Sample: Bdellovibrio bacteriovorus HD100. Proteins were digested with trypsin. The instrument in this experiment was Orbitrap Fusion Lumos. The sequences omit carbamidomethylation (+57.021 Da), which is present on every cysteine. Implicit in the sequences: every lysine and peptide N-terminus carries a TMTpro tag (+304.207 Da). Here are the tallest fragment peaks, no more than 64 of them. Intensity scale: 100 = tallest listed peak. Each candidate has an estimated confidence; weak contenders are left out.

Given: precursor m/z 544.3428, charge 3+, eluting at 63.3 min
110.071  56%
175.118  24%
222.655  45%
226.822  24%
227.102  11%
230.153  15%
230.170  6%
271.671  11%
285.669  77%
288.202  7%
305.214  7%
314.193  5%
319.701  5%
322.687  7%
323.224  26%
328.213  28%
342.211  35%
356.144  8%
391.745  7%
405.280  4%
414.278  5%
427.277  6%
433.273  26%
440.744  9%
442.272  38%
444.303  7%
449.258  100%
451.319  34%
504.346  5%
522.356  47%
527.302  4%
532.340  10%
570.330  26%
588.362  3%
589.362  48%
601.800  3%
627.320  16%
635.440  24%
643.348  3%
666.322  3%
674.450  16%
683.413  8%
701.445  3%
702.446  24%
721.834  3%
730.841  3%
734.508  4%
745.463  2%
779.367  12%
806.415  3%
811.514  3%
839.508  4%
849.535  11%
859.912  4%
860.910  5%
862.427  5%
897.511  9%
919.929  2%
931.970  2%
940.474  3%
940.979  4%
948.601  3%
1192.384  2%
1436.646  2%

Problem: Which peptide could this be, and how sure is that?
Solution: HQIVDVLAK [confident]

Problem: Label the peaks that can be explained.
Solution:
- 110.071: Imm-H
- 285.669: b2^2
- 305.214: tag ion
- 342.211: b3^2
- 391.745: b4^2
- 414.278: a1
- 440.744: b5-NH3^2
- 442.272: b1
- 449.258: b5^2
- 451.319: y1
- 504.346: y2-H2O
- 522.356: y2
- 570.330: b2
- 635.440: y3
- 683.413: b3
- 734.508: y4
- 849.535: y5
- 897.511: b5
- 948.601: y6

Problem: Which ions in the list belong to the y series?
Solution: y1, y2, y3, y4, y5 and y6.

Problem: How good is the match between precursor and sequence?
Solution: Referenced to the computed m/z of 544.3427, the error is +0.2 ppm.

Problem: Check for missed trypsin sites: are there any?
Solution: No, none.

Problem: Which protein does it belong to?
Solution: HEAT repeat domain-containing protein (Bd2686, Q6MJT2), residues 174 to 182.